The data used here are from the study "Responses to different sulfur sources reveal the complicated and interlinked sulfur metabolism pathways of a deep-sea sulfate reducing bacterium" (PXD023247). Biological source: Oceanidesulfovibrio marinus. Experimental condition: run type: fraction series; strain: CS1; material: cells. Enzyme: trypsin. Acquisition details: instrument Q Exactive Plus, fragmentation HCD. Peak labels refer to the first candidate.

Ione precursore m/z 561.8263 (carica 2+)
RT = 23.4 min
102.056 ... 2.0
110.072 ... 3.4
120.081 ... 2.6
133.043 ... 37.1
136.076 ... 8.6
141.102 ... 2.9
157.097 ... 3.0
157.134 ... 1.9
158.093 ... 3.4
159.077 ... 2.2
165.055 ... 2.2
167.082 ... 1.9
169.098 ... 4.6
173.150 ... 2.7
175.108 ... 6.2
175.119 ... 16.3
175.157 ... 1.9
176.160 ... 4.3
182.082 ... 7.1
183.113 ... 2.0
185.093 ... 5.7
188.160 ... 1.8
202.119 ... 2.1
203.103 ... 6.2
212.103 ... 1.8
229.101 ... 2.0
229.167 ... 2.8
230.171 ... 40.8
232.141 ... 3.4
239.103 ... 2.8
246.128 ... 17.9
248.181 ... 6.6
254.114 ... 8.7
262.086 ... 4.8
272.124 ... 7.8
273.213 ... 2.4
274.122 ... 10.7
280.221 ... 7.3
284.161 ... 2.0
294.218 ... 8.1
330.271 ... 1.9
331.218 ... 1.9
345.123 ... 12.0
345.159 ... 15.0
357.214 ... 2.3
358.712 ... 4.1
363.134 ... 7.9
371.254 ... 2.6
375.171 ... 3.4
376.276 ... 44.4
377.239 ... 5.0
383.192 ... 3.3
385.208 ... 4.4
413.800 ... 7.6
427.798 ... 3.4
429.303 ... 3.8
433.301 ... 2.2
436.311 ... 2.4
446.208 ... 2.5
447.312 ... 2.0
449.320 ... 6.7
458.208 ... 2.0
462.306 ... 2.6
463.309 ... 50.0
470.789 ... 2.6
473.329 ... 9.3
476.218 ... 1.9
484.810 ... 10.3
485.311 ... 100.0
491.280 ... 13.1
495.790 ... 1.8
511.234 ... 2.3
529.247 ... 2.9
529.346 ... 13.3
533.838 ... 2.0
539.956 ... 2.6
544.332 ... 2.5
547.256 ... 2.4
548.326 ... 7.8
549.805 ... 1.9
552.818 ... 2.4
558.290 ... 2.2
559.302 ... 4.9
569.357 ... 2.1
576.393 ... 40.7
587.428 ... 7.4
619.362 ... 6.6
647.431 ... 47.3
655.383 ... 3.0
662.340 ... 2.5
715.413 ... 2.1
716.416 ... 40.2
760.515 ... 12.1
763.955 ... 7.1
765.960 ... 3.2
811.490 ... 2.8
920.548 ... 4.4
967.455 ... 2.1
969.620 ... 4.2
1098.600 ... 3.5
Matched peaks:
376.276: y1 +K[+229.1629]
463.309: y2 +S
576.393: y3 +L
647.431: y4 +A
760.515: y5 +L
920.548: y6 +C[+57.0215]
203.103: b2 +TT
363.134: b3 +C[+57.0215]
476.218: b4 +L
547.256: b5 +A
185.093: b2-18
345.123: b3-18
458.208: b4-18
529.247: b5-18
175.108: a2
552.818: prec-18(2+)
345.159: C[+57.0215]LA internal
375.171: TC[+57.0215]L internal
446.208: TC[+57.0215]LA internal
133.043: imm. C(cam)
230.171: cleaved tag
Candidate: TTC[+57.0215]LALSK[+229.1629]
Assignment confidence: secure, 99%
Theoretical neutral mass: 1121.6317 Da | Mass error: +5.6 ppm | Intensity explained: 42% | Bond coverage: 6 of 7 | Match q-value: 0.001 | Observed mass: 1121.638 Da | Order not fixed by the main ion series: none